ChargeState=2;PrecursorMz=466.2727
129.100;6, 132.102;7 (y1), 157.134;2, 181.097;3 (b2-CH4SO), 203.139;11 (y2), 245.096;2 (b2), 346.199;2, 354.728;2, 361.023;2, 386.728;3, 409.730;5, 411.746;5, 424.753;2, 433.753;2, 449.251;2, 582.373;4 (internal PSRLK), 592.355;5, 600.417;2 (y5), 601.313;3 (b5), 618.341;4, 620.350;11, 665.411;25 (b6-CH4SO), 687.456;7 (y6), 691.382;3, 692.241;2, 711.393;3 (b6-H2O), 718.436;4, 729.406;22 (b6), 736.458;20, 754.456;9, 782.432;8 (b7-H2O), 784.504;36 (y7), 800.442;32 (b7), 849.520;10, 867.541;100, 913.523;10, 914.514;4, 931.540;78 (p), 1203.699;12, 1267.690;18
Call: M[Oxidation]PSRLKAL - secure
Modified residues: oxidation on M1
Elemental formula: C40H74N12O11S
Calculated monoisotopic mass: 930.5321 Da
Precursor error: -1.3 ppm
Bond coverage: 6 of 7
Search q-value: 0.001
Protein: Stalled ribosome sensor GCN1 (GCN1, Q92616)
Residues: 909-916
Protein's organism: Homo sapiens
Observed mass: 930.531 Da
Order not shown by the fragments: R4-L5

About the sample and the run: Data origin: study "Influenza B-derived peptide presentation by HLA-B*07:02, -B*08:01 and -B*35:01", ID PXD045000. Source organism: Homo sapiens. Sample details: strain: C1R.B*07:02; material: B-lymphoblastoid cells; genotype: transfected with HLA-B*07:02; treatment: uninfected; extract: HLA class I peptides immunopurified with W6/32 antibody; fraction: pool 5. Data were acquired on peptides that had not been treated with a protease. Recorded on Q Exactive.